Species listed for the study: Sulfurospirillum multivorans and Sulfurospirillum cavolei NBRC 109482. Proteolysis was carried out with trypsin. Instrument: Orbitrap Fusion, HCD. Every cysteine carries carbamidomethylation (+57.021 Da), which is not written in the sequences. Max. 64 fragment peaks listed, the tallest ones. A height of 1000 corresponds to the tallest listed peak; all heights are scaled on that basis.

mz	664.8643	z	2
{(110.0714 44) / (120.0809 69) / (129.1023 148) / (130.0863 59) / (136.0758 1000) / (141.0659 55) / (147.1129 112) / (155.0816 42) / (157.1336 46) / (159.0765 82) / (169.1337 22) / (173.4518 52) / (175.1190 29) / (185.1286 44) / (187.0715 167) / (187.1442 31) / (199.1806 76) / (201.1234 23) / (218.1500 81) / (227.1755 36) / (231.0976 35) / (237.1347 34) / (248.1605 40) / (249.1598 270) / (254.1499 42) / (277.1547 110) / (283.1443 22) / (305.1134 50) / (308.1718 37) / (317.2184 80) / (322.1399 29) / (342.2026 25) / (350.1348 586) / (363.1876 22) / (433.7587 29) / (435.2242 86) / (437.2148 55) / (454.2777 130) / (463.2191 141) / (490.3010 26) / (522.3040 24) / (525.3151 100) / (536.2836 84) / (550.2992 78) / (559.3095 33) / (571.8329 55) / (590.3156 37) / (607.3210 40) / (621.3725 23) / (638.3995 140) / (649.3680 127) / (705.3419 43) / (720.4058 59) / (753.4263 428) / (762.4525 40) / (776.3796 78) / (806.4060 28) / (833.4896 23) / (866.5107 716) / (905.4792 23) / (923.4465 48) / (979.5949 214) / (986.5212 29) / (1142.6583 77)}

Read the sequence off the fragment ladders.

At charge 2+, a precursor m/z of 664.8643 gives a neutral mass of 1327.714 Da.

y series from the C-terminal end, starting value H2O + H+ (19.018):
y1 147.1129: +128.0951 = K
y2 218.1500: +71.0371 = A
y3 317.2184: +99.0684 = V
y4 454.2777: +137.0593 = H
y5 525.3151: +71.0374 = A
y6 638.3995: +113.0844 = L/I
y7 753.4263: +115.0268 = D
y8 866.5107: +113.0844 = L/I
y9 979.5949: +113.0842 = L/I
y10 1142.6583: +163.0634 = Y
What remains between the final y ion and the whole peptide (MH+)? 186.06 = a gap, perhaps W, or A + D, or E + G

b-ion ladder, read starting at the N-terminus, from a single proton (1.007):
b? 187.0715: +186.0642 = a gap, perhaps W, or A + D, or E + G
b? 350.1348: +163.0633 = Y
b? 463.2191: +113.0843 = L/I

These singly charged ions give only part of the sequence: [186.0642]YLLDLAHVAK. L is written for L/I.

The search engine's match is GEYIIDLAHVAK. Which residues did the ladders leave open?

Gap 186.0642 -> GE (186.064)
Calculated mass 1327.714 Da; observed 1327.714 Da.

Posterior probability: 0.99
Identified fragments:
y1 147.1129
y2 218.1500
y3 317.2184
y4 454.2777
y5 525.3151
y6 638.3995
y7 753.4263
y8 866.5107
y8²⁺ 433.7587
y9 979.5949
y9²⁺ 490.3010
y10 1142.6583
y10²⁺ 571.8329
b2 187.0715
b3 350.1348
b4 463.2191
y1-H2O 129.1023
y1-NH3 130.0863
y2-NH3 201.1234
y6-NH3 621.3725
a2 159.0765
a3 322.1399
a4 435.2242
int. LA-CO 157.1336
int. LA 185.1286
int. II-CO 199.1806
int. II 227.1755
int. HV 237.1347
int. YI-CO 249.1598
int. YI 277.1547
int. AHV 308.1718
int. IID 342.2026
int. DLAH 437.2148
immonium H 110.0714
immonium Y 136.0758